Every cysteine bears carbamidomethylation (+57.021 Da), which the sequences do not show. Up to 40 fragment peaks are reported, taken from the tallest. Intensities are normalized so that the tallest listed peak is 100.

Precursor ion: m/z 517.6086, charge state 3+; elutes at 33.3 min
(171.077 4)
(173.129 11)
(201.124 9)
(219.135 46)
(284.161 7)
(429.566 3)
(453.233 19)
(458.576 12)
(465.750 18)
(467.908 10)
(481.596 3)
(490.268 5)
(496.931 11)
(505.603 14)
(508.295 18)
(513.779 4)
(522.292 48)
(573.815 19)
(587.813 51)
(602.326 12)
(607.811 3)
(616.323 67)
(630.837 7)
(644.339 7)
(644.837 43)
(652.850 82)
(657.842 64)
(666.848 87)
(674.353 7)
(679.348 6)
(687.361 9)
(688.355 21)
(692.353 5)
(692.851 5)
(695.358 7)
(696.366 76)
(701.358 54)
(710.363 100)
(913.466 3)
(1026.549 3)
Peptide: RYSGRPVNLMGTSL
Match confidence: highly likely, 90%
Alternative assignments: none
PTMs: none | Mass error: +0.3 ppm | Intensity explained: 57% | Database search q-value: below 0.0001 | Residues the ladder does not order: R1-N8
Labelled peaks: 201.124 y(2)-H2O | 219.135 y(2) | 465.750 b(8)++ | 513.779 b(9)-NH3++ | 522.292 b(9)++ | 587.813 b(10)++ | 607.811 b(11)-NH3++ | 616.323 b(11)++ | 657.842 b(12)-H2O++ | 666.848 b(12)++ | 701.358 b(13)-H2O++ | 710.363 b(13)++ | 913.466 b(8)-NH3 | 1026.549 b(9)-NH3

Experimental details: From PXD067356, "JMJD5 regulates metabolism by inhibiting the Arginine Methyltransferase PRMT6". The study covers Homo sapiens and Mus musculus. The enzyme used for digestion was trypsin. Mass spectrometer Orbitrap Fusion Lumos, fragmentation HCD.